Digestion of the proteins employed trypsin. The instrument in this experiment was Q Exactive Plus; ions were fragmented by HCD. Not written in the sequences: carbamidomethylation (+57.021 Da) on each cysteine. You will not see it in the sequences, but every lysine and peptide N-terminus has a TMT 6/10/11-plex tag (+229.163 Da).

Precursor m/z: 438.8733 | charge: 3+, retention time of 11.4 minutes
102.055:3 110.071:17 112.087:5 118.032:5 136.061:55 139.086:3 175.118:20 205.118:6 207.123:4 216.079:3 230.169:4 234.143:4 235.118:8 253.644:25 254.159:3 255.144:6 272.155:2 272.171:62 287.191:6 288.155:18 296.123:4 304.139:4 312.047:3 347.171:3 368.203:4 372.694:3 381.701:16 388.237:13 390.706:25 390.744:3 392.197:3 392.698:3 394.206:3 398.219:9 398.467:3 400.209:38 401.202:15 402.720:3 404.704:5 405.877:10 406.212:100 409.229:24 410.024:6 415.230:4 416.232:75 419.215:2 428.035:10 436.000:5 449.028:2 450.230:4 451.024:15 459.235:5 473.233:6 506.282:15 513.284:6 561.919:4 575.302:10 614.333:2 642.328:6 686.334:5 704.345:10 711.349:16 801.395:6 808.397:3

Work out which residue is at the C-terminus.
Arginine [R].

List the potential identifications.
* GEPES[Phospho]PHPR (prob. 0.99)

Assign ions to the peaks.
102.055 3 immonium E
110.071 17 immonium H
112.087 5 immonium R-NH3
118.032 5 ?
136.061 55 ?
139.086 3 ?
175.118 20 y1
205.118 6 y3 2+
207.123 4 internal-PH-CO
216.079 3 ?
230.169 4 whole tag
234.143 4 ?
235.118 8 internal-PH
253.644 25 y4 2+
254.159 3 y2-H2O
255.144 6 y2-NH3
272.155 2 ?
272.171 62 y2
287.191 6 b1
288.155 18 y5-H3PO4 2+
296.123 4 ?
304.139 4 ?
312.047 3 ?
347.171 3 ?
368.203 4 ?
372.694 3 ?
381.701 16 ?
388.237 13 a2
390.706 25 ?
390.744 3 ?
392.197 3 ?
392.698 3 ?
394.206 3 ?
398.219 9 b2-H2O
398.467 3 ?
400.209 38 ?
401.202 15 y7-H3PO4 2+
402.720 3 ?
404.704 5 ?
405.877 10 ?
406.212 100 prec-H3PO4 3+
409.229 24 y3
410.024 6 ?
415.230 4 ?
416.232 75 b2
419.215 2 ?
428.035 10 ?
436.000 5 ?
449.028 2 ?
450.230 4 ?
451.024 15 ?
459.235 5 ?
473.233 6 b7-H3PO4 2+
506.282 15 y4
513.284 6 b3
561.919 4 ?
575.302 10 y5-H3PO4
614.333 2 a4
642.328 6 b4
686.334 5 ?
704.345 10 y6-H3PO4
711.349 16 b5-H3PO4
801.395 6 y7-H3PO4
808.397 3 b6-H3PO4

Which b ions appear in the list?
b1, b2, b3 and b4.

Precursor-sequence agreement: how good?
The theoretical m/z is 438.8729, which gives an error of +0.9 ppm.

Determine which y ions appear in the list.
y1, y2, y3 and y4.

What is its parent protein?
Transmembrane protein 88a isoform X1 (tmem88a, A0AC58GJ50), residues 26 to 34.